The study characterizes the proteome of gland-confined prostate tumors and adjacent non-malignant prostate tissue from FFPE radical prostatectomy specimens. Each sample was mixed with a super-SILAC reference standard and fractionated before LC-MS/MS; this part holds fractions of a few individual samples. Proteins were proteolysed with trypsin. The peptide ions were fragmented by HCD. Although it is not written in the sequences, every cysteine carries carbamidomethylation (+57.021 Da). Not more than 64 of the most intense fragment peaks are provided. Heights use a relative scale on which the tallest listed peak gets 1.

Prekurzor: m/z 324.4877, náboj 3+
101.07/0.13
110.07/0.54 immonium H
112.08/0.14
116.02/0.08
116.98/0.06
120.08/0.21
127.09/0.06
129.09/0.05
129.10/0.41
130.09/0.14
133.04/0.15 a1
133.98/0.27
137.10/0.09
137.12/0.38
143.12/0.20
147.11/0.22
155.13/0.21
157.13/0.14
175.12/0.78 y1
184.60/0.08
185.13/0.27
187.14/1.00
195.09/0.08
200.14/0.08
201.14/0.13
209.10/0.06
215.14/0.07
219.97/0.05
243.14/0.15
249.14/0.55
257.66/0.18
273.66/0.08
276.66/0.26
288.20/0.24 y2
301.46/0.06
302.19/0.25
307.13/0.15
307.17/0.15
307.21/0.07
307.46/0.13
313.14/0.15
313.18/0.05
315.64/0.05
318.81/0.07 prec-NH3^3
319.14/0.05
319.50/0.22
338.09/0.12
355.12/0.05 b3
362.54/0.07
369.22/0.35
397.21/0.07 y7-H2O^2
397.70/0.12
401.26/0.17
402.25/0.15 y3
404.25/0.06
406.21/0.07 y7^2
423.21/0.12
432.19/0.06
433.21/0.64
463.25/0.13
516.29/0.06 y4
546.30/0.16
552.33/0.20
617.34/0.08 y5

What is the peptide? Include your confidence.
CGHTNNLR 0.99